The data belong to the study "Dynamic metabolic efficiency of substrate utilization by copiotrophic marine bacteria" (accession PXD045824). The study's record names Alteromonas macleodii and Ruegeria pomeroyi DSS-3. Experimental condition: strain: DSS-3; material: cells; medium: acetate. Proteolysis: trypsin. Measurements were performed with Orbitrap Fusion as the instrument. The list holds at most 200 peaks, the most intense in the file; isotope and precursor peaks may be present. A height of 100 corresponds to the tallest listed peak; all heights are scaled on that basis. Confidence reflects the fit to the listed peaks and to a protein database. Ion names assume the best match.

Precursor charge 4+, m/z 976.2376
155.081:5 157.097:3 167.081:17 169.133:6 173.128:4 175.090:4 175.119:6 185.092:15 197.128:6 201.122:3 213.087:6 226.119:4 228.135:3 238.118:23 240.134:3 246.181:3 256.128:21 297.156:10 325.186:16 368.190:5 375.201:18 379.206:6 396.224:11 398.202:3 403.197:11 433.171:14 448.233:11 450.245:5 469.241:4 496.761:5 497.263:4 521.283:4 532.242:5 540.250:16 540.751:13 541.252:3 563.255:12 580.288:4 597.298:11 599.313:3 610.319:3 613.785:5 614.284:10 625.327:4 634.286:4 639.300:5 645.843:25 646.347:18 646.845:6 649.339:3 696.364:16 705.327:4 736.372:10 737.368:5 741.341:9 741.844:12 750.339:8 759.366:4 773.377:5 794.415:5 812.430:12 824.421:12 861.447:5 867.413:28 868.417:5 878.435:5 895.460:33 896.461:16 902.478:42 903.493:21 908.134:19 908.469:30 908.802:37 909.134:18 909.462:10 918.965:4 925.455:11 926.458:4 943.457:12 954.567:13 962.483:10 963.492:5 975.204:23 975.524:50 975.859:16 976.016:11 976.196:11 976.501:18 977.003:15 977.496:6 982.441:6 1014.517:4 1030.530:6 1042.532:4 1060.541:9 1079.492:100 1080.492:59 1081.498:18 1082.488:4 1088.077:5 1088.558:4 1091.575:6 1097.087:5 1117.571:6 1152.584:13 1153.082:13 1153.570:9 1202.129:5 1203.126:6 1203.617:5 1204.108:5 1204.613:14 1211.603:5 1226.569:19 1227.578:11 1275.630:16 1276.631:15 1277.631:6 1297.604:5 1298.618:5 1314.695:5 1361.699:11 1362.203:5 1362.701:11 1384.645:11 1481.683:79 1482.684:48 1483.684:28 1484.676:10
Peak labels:
y1 +R	175.119
y3 +GF	379.206
y4 +A	450.245
y5 +A	521.283
y6 +Q	649.339
y7 +S	736.372
y8 +M	867.413
y9 +D	982.441
y10 +P	1079.492
y10^2+	540.250
y11 +F	1226.569
y11^2+	613.785
y12 +A	1297.604
y13 +S	1384.645
y14 +P	1481.683
y14^2+	741.341
b3 +APQ	297.156
b4 +A	368.190
b5 +T	469.241
b6 +Q	597.298
b7 +V	696.364
b8 +Q	824.421
b9 +A	895.460
b11 +PV	1091.575
b14 +QAA	1361.699
b19^2+	962.483
b21^2+ +PV	1060.541
b9-17	878.435
b23-18^2+	1152.584
b24-18^2+	1202.129
int(PS-28)	157.097
int(PS-18)	167.081
int(PV-28)	169.133
int(VT-28)	173.128
int(PS)	185.092
int(PV)	197.128
int(VT)	201.122
int(PD)	213.087
int(PQ)	226.119
int(QV)	228.135
int(PSA-18)	238.118
int(AAP)	240.134
int(PSA)	256.128
int(PVQ)	325.186
int(VQAP)	396.224
int(PQAT)	398.202
int(PSAF)	403.197
int(PEQHA)	563.255
int(PQATQV)	625.327
y10^2+ isotope	540.751
y10^2+ 2nd isotope	541.252
y14^2+ isotope	741.844
y8 isotope	868.417
b9 isotope	896.461
y10 isotope	1080.492
y10 2nd isotope	1081.498
b23-18^2+ isotope	1153.082
y11 isotope	1227.578
y12 isotope	1298.618
b14 isotope	1362.701
y14 isotope	1482.684
y14 2nd isotope	1483.684
y14 3rd isotope	1484.676
Proposed peptide: APQATQVQAPVQAAPEQHAPVTTVPSAFPDMSQAAGFR
Match probability: 99%
Molecular formula: C171H265N49O54S
Theoretical neutral mass: 3900.9217 Da
Precursor error: -0.1 ppm
Explained intensity: 56%
Cleavages seen: 24 of 37
Protein match: DNA translocase FtsK (SPO3416, Q5LMZ6)
Protein positions: 373-410
Organism: Ruegeria pomeroyi
Precursor neutral mass: 3900.921 Da
Residues the ladder does not order: A1-Q3, P10-V11, Q12-A14, P15-A19, P20-V21, T22-V24, G36-F37